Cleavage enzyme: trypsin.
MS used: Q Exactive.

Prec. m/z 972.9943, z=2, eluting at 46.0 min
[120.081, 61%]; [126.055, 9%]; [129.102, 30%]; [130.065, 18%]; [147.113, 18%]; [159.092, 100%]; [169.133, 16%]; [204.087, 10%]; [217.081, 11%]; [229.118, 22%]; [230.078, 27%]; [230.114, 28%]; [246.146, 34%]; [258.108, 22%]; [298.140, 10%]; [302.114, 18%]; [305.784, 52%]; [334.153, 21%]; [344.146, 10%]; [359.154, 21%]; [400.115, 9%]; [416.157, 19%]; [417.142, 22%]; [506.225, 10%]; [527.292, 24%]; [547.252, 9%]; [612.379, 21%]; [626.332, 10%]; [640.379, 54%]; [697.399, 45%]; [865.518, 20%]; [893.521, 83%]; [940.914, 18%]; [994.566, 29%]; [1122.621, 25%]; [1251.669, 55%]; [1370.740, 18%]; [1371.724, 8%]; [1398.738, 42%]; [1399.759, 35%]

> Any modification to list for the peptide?
No modifications to list.

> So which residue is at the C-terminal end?
That is leucine or isoleucine (L/I).

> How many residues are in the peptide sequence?
Length: 16 residues.

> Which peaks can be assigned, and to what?
246.146 = y2, 547.252 = y4, 527.292 = b4, 640.379 = b5, 697.399 = b6, 893.521 = b8, 994.566 = b9, 1122.621 = b10, 1251.669 = b11, 626.332 = b11^2, 1398.738 = b12, 229.118 = y2-17, 344.146 = y3-17, 612.379 = a5, 1370.740 = a12, 230.078 = int DN, 230.114 = int TQ, 258.108 = int EQ, 302.114 = int WD, 334.153 = int FW, 359.154 = int TQE, 416.157 = int WDN, 506.225 = int TQEF, 120.081 = imm F, 159.092 = imm W

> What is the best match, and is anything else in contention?
* LREQLGPVTQEFWDNL	99%

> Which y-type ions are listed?
y2 and y4.

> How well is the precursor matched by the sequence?
Using the theoretical m/z of 972.9943, one obtains an error of 0.0 ppm.

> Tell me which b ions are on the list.
b4, b5, b6, b8, b9, b10, b11 and b12.